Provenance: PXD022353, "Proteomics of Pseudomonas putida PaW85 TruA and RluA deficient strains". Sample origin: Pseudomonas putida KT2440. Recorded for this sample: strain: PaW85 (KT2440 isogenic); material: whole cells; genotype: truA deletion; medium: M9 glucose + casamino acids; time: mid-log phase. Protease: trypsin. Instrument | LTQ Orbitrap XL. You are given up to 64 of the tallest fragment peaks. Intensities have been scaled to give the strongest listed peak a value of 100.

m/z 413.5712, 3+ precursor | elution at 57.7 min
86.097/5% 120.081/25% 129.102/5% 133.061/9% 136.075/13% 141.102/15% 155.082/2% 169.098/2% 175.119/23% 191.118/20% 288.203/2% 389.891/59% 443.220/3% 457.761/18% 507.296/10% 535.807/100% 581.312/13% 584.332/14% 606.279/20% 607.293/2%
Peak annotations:
175.119 y1
457.761 y7²⁺
507.296 y8²⁺
535.807 y9²⁺
584.332 y10²⁺
389.891 y10³⁺
169.098 b2
141.102 a2
155.082 internal-PG
86.097 immonium L/I
Putative IDs:
1) APGVVNEQLRR (confidence 0.98)
Molecular formula: C52H91N19O16
Theoretical neutral mass: 1237.6891 Da
Precursor mass error: +2.1 ppm
Matched intensity: 69%
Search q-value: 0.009
Protein match: Pyruvate carboxylase subunit B (pycB, Q88C37)
Residues: 377-387
Species: Pseudomonas putida
Observed mass: 1237.692 Da